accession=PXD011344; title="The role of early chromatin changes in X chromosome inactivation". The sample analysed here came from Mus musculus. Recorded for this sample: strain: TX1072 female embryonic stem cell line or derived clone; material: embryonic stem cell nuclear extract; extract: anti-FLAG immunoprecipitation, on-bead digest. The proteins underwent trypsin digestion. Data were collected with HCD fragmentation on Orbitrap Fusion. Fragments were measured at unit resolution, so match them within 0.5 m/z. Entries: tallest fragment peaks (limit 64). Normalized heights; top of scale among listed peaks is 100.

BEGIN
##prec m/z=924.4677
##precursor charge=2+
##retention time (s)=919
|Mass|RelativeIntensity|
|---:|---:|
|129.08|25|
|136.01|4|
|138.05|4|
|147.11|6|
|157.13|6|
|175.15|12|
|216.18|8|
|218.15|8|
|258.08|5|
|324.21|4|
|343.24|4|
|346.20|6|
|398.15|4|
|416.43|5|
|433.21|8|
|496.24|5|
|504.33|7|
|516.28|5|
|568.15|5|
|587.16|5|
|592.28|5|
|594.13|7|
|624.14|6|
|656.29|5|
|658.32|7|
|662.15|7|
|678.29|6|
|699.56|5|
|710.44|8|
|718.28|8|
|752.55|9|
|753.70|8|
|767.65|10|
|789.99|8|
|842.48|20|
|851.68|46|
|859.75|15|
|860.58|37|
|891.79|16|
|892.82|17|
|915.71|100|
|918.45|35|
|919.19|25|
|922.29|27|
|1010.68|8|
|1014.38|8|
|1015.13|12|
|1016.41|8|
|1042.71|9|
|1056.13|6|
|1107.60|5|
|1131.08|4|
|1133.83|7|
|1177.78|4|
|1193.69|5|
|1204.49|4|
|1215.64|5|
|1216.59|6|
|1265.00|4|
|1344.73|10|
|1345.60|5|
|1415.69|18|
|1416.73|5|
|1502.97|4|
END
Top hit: TLQQLRQDCEEASKAK
Est. probability: 99%
PTMs: none
Elemental formula: C75H130N24O28S
Precursor mass error: +0.1 ppm
From protein: Cingulin (Cgn, P59242)
Position in protein: 677-692
Ion assignments:
129.08 y1-H2O
147.11 y1
218.15 y2
343.24 b3
346.20 y3
433.21 y4
504.33 y5
842.48 b15-H2O++
851.68 b15++ or b7-NH3
915.71 p-H2O++
1215.64 b10
1344.73 b11
1345.60 b11 M+1
1415.69 b12
1416.73 b12 M+1